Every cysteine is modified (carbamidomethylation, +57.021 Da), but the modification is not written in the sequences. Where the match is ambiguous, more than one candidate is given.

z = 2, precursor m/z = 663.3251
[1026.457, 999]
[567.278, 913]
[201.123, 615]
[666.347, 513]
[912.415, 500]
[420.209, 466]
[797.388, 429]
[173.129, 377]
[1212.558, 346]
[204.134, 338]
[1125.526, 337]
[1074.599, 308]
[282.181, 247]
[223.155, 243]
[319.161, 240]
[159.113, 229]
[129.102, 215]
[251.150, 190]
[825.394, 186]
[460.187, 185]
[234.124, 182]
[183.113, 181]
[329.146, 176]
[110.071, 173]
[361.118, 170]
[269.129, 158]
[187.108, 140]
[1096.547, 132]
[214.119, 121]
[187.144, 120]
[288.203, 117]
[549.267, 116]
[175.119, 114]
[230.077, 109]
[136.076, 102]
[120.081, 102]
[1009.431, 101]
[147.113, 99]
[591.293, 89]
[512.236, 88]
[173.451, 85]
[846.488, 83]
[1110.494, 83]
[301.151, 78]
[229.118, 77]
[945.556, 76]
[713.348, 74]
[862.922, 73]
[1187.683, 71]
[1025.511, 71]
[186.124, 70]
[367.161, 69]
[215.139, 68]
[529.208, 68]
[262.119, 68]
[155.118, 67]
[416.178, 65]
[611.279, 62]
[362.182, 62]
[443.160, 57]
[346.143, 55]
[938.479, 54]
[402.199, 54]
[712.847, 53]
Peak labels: imm F (120.081) | y1-H2O (129.102) | y1 (147.113) | a2 (173.129) | b2-H2O (183.113) | y2-H2O (186.124) | y2-NH3 (187.108) | b2 (201.123) | y2 (204.134) | int VN (214.119) | int ND (230.077) | b3-H2O (282.181) | y3-H2O (301.151) | y3 (319.161) | int VND (329.146) | int DMV (346.143) | int NDM (361.118) | y4-H2O (402.199) | int SVND (416.178) | y4 (420.209) | int VNDM (460.187) | b5-NH3 (512.236) | y5-H2O (549.267) | y5 (567.278) | y6 (666.347) | y7 (797.388) | y8 (912.415) | y9-NH3 (1009.431) | y9 (1026.457) | y10 (1125.526) | y11 (1212.558)
Potential peptides: {"LSVNDMVFTDGK": "99%"}
Precursor error: +1.8 ppm
Matched intensity: 70%
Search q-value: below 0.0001
Observed mass: 1324.636 Da
Residues the ladder does not order: none

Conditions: Organisms in this study: Sulfurospirillum multivorans and Sulfurospirillum cavolei NBRC 109482. Proteomics of Sulfurospirillum multivorans and Sulfurospirillum cavolei to study fermentative hydrogen production. Cells were grown on pyruvate alone (fermentation) or pyruvate with fumarate as electron acceptor (respiration), and their proteomes were compared to identify the hydrogenase and enzymes involved in fermentation. The sample: material: cells; extract: crude extract, short SDS gel cleanup. Protease used: trypsin. Instrument and fragmentation method: Orbitrap Fusion, HCD.